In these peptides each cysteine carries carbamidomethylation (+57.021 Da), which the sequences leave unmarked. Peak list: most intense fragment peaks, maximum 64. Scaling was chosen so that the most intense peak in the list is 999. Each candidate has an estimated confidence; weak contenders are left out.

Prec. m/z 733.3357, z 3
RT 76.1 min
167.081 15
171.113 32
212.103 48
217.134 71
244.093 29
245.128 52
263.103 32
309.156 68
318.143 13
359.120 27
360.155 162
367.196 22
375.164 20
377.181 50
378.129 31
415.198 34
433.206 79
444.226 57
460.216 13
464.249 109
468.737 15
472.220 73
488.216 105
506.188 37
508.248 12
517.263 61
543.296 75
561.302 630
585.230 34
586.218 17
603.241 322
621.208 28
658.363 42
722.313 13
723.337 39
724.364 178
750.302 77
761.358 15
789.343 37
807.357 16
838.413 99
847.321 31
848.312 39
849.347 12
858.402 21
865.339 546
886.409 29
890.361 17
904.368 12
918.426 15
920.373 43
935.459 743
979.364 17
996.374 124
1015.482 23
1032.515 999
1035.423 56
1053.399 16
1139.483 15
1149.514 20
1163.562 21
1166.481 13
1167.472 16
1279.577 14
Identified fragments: y3 367.20, y4 464.25, y5 561.30, y6 724.36, y7 838.41, y8 935.46, y9 1032.52, y10 1163.56, b2 171.11, b10 1166.48, y8-NH3 918.43, y9-NH3 1015.48, y9-NH3++ 508.25, internal PN 212.10, internal PF-CO 217.13, internal DQ 244.09, internal PF 245.13, internal FD 263.10, internal PPN 309.16, internal PGY 318.14, internal DQD 359.12, internal PFD 360.16, internal PNY 375.16, internal DFD 378.13, internal YPPG 415.20, internal PPNY 472.22, internal PFDQ 488.22, internal FDQD 506.19, internal PFDQD 603.24
Sequence: GIPFDQDFDMPPNYPPGYK 99%
Mods: none
Elemental formula: C103H140N22O30S
Calculated monoisotopic mass: 2196.9826 Da
Matched intensity: 70%
Backbone bonds with an ion: 9 of 18
Taxon: Sordaria macrospora
Measured neutral mass: 2196.985 Da

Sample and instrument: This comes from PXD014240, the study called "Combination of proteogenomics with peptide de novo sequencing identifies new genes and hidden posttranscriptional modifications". The sample was prepared from Sordaria macrospora. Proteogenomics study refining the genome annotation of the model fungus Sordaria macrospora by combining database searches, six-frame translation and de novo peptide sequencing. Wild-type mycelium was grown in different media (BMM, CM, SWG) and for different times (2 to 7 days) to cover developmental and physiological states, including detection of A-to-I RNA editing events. The sample: strain: R19027 (wild type); genotype: wild type; genome: PRJNA391581; material: mycelium; time: 7 days; medium: BMM liquid medium; method: trypsin digestion, pH 8. Enzymatic digestion was performed using trypsin.